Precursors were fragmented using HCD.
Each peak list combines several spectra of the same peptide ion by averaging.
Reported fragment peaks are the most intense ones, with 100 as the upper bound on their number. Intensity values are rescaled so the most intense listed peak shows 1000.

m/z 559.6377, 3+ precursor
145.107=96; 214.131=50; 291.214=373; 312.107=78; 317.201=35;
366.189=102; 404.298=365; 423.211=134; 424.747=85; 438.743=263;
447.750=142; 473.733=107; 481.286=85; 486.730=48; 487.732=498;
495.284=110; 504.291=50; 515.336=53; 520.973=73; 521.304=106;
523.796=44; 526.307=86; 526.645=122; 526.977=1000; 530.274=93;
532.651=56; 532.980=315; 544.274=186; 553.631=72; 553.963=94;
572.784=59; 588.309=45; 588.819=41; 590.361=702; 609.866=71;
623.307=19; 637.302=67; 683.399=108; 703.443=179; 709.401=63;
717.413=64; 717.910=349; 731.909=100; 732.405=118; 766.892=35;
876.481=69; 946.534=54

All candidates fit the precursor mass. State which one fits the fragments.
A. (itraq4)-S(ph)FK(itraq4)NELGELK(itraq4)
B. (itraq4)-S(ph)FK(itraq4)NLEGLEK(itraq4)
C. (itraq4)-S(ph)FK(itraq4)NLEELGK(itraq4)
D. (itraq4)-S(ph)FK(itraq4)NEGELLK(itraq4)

Answer: A
The number of matched b and y ions is 14 for A, 10 for B, 9 for C and 11 for D.

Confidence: 0.99
Marked peaks: tag ion (145.11) | y1 (291.21) | b1 (312.11) | b3-98^2+ (317.20) | b3^2+ (366.19) | y2 (404.30) | b4^2+ (423.21) | b5-98^2+ (438.74) | b5^2+ (487.73) | b6-98^2+ (495.28) | y3-18 (515.34) | b7-98^2+ (523.80) | prec-98^3+ (526.98) | b6^2+ (544.27) | prec-18^3+ (553.63) | prec-17^3+ (553.96) | b7^2+ (572.78) | y4 (590.36) | y8^2+ (609.87) | b8^2+ (637.30) | y9^2+ (683.40) | y5 (703.44) | b5-98 (876.48) | y7 (946.53)